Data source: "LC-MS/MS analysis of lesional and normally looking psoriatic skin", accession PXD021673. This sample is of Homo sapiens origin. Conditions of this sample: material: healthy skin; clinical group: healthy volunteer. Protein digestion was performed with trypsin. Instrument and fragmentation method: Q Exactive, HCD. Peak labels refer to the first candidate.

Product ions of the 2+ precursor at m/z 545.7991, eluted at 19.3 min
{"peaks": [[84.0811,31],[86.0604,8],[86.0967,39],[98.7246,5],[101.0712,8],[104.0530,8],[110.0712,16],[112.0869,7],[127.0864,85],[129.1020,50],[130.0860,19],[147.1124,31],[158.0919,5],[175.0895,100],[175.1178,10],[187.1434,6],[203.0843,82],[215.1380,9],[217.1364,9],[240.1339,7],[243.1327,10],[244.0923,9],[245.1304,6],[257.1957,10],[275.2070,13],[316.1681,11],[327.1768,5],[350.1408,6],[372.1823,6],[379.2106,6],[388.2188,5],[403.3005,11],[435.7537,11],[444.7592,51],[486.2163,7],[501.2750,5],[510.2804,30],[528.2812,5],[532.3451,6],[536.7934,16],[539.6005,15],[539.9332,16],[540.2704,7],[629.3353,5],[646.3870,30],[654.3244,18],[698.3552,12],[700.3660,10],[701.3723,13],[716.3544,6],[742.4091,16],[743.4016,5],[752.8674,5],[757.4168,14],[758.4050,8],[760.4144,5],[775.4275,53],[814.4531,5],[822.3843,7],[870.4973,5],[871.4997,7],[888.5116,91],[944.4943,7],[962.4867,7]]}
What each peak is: 147.1124 [y1] | 275.2070 [y2] | 403.3005 [y3] | 532.3451 [y4] | 646.3870 [y5] | 775.4275 [y6] | 388.2188 [y6++] | 888.5116 [y7] | 444.7592 [y7++] | 510.2804 [y8++] | 203.0843 [b2] | 316.1681 [b3] | 129.1020 [y1-H2O] | 130.0860 [y1-NH3] | 257.1957 [y2-H2O] | 757.4168 [y6-H2O] | 758.4050 [y6-NH3] | 379.2106 [y6-H2O++] | 870.4973 [y7-H2O] | 435.7537 [y7-H2O++] | 501.2750 [y8-H2O++] | 175.0895 [a2] | 536.7934 [prec-H2O++] | 215.1380 [internal LE-CO] | 217.1364 [internal ML-CO] | 243.1327 [internal LE] | 244.0923 [internal EN] | 245.1304 [internal ML] | 486.2163 [internal LENE] | 84.0811 [immonium K-NH3] | 86.0967 [immonium L/I] | 104.0530 [immonium M]
Candidates:
1. AMLENEKKK 99%
Modifications: none
Theoretical neutral mass: 1089.5852 Da
Backbone bonds with an ion: 8 of 8
From protein: Moesin (MSN, P26038)
Protein's organism: Homo sapiens
Precursor neutral mass: 1089.584 Da
Order not shown by the fragments: none